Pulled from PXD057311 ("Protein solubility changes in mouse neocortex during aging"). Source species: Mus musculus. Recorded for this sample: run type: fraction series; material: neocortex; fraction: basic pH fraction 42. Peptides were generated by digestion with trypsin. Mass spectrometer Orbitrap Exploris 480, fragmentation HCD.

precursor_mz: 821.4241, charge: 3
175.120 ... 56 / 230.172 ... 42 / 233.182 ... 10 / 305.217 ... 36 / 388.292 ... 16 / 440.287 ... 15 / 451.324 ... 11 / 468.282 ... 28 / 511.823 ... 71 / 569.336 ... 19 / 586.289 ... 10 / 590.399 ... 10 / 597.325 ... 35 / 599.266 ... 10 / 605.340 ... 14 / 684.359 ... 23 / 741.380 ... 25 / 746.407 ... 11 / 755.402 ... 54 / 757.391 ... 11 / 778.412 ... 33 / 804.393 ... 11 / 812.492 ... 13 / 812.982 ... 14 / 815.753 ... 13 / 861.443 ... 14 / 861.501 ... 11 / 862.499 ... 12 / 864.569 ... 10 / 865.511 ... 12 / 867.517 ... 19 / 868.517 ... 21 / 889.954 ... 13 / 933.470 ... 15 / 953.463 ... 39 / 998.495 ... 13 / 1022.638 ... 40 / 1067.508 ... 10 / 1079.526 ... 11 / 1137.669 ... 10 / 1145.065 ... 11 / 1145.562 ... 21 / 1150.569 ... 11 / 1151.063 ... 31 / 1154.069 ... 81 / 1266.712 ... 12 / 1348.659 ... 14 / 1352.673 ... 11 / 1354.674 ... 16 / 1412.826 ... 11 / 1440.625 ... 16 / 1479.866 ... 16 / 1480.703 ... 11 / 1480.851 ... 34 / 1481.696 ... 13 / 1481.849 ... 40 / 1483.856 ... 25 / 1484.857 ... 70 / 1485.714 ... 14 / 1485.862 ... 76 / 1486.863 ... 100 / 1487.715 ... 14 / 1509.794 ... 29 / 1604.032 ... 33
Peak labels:
- 175.120: y1
- 305.217: whole tag
- 440.287: a1
- 468.282: b1
- 511.823: y7 2+
- 569.336: y8 2+
- 590.399: y2-NH3
- 597.325: b2
- 684.359: b3
- 741.380: b4
- 755.402: y12 2+
- 815.753: p-NH3 3+
- 861.443: y14 2+
- 864.569: y5
- 889.954: y15 2+
- 933.470: y16 2+
- 953.463: b6
- 1022.638: y7
- 1067.508: b8
- 1137.669: y8
- 1266.712: y9
- 1440.625: b11
- 1509.794: y12
Candidate sequences:
1. [+304.2071]-YESGPDGGEEDGTGSLK[+304.2071]R: 99%
Formula: C91[13C]14H166N24[15N]4O39; Calculated monoisotopic mass: 2461.2218 Da; Mass error: +11.6 ppm; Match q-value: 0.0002; Species: Mus musculus; Observed mass: 2461.250 Da; Residues whose order the peaks leave open: P5-D6, G12-T13, G14-K17